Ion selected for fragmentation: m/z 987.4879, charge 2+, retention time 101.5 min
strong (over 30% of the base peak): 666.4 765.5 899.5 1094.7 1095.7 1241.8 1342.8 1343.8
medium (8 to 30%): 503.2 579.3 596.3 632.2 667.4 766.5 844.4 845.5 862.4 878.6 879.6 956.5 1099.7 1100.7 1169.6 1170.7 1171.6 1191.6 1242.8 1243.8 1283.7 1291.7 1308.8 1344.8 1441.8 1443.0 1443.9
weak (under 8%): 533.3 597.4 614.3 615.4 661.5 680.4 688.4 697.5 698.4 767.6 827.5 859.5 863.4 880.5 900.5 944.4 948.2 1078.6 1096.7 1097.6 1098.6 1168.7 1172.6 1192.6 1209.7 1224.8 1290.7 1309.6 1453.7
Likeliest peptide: TTSNEVTFESIVYNELK (99%)
Modifications: none | Calculated mass: 1972.9630 Da | Backbone bonds with an ion: 8 of 16 | From protein: RAP domain-containing protein (mhp067, Q601Y4) | Taxon: Mesomycoplasma hyopneumoniae | Measured neutral mass: 1972.961 Da
Fragment matches:
ion	m/z
y4	503.2
y5	666.4
y6	765.5
y7	878.6
y9	1094.7
y10	1241.8
y11	1342.8
y12	1441.8
b5	533.3
b6	632.2
b8	880.5
b11	1209.7
b12	1308.8
y10-17	1224.8
b6-18	614.3
b6-17	615.4
b8-18	862.4
b10-18	1078.6
b11-18	1191.6
b12-18	1290.7
b12-17	1291.7
b13-18	1453.7
y5 M+1	667.4
y6 M+1	766.5
y7 M+1	879.6
y9 M+1	1095.7
y10 M+1	1242.8
b12 M+1	1309.6
y11 M+1	1343.8
y12 M+1	1443.0

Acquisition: Organisms in this study: Mesomycoplasma hyopneumoniae 232 and Mycoplasma feriruminatoris. Sample details: strain: 232; material: cells; medium: Hayflick medium without glucose with 0.5% sodium pyruvate; time: 48 h growth. Proteolysis: trypsin. Peptides were fragmented with CID and the spectra were recorded on LTQ Orbitrap Velos. Fragment masses are of low resolution, good to about 0.5 m/z.